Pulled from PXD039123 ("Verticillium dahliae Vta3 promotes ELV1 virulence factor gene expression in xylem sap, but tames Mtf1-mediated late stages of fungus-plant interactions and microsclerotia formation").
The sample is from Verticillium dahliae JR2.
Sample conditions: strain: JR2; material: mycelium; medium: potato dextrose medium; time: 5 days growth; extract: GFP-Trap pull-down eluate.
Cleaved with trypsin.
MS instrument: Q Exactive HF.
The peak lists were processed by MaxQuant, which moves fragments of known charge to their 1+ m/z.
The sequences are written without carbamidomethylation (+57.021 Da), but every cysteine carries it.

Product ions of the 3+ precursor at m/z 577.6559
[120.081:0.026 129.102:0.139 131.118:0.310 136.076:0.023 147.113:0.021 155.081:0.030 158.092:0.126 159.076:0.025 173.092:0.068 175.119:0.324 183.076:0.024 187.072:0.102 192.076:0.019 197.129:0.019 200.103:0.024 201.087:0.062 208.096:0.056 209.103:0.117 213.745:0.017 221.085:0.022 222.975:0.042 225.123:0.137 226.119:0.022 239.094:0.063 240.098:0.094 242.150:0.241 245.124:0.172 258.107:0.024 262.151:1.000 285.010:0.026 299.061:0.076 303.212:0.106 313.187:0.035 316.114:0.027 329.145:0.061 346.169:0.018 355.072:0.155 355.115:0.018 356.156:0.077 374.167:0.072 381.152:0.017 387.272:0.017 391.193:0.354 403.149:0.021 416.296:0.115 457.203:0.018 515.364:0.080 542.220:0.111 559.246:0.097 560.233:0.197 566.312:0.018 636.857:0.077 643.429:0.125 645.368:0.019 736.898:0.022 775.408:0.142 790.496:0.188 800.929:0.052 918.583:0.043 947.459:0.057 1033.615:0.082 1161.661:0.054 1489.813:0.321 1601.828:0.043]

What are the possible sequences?
LQAEQQDKFQVIRK (prob. 99%)

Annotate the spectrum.
120.081 [Imm-F] | 129.102 [y(1)-18] | 147.113 [y(1)] | 225.123 [b(2)-17] | 242.150 [b(2)] | 303.212 [y(2)] | 313.187 [b(3)] | 329.145 [internal QAE] | 416.296 [y(3)] | 457.203 [internal QAEQ] | 515.364 [y(4)] | 636.857 [y(10)-17^2+] | 643.429 [y(5)] | 645.368 [y(10)^2+] | 736.898 [y(12)-17^2+] | 790.496 [y(6)] | 800.929 [y(13)-17^2+] | 918.583 [y(7)] | 1033.615 [y(8)] | 1161.661 [y(9)] | 1489.813 [y(12)]

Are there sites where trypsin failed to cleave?
The count is 2, after K8 and R13.

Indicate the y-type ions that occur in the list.
y1, y2, y3, y4, y5, y6, y7, y8, y9, y10 and y12.

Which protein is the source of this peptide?
Nuclear segregation protein (BJF96_g3504, A0AA44WPT2), residues 236 to 249 (shared; other genes: 1).